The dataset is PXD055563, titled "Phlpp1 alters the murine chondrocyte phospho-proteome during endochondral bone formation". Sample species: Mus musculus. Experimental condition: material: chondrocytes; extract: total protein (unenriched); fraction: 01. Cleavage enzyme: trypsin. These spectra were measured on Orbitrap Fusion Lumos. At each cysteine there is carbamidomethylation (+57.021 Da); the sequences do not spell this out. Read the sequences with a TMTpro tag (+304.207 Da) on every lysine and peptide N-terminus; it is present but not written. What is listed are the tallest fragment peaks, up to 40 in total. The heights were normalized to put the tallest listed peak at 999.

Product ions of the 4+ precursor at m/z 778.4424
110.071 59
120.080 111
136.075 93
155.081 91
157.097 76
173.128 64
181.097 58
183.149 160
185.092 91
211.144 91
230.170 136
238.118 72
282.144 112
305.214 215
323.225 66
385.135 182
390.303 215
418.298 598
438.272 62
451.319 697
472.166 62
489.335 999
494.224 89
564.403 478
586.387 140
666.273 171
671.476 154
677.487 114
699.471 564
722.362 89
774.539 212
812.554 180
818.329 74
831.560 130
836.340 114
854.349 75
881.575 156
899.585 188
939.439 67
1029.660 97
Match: LAPLLSPPSPDGDSTLESPTGPLLK
Match confidence: 99%
Modifications: only the fixed ones; Monoisotopic mass: 3109.7408 Da; Precursor mass error: -0.1 ppm; Bond coverage: 12 of 24; From protein: Inner nuclear membrane protein Man1 (Lemd3, Q9WU40); Species: Mus musculus; Order not shown by the fragments: P7-S18, P19-T20
Fragment ions: 155.081 [internal-GP], 157.097 [internal-SP-CO], 183.149 [internal-PL-CO], 185.092 [internal-SP], 211.144 [internal-PL], 282.144 [internal-SPP], 305.214 [whole tag], 385.135 [internal-PDGD], 390.303 [a(1)], 418.298 [b(1)], 451.319 [y(1)], 472.166 [internal-PDGDS], 489.335 [b(2)], 494.224 [internal-PPSPD], 564.403 [y(2)], 586.387 [b(3)], 671.476 [a(4)], 677.487 [y(3)], 699.471 [b(4)], 774.539 [y(4)], 812.554 [b(5)], 831.560 [y(5)], 881.575 [b(6)-H2O], 899.585 [b(6)], 1029.660 [y(7)]